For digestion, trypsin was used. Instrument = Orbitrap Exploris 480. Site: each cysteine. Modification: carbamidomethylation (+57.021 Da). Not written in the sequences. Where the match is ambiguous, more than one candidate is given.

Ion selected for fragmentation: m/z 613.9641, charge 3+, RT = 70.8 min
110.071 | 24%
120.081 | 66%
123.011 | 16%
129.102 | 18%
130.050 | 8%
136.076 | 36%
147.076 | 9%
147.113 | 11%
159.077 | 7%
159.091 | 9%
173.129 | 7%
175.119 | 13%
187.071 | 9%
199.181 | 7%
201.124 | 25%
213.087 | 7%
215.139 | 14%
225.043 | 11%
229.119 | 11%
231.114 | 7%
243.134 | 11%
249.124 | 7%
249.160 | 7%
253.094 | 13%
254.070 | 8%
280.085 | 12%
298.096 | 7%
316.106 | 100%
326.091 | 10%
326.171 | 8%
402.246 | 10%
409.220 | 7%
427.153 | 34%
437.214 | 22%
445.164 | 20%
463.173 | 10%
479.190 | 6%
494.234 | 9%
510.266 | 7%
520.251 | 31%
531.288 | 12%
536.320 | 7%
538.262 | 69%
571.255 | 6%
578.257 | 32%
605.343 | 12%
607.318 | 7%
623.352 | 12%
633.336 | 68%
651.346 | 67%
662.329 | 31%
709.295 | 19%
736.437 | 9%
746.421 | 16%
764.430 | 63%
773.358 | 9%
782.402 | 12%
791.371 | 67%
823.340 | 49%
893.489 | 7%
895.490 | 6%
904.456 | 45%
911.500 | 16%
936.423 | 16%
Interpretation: HDPEVMNIIEMELNR, probability 0.99
Elemental formula: C77H126N22O26S2
Calculated mass: 1838.8655 Da
Matched intensity: 28%
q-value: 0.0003
Order taken from the database: H1-D2, P3-E4, L13-N14
Fragment matches: y1 = 175.119, y3 = 402.246, y4 = 531.288, y5 = 662.329, y6 = 791.371, y7 = 904.456, b2 = 253.094, b4 = 479.190, b5 = 578.257, b6 = 709.295, b7 = 823.340, b8 = 936.423, y6-H2O = 773.358, internal PEV = 326.171, internal PEVMN = 571.255, immonium H = 110.071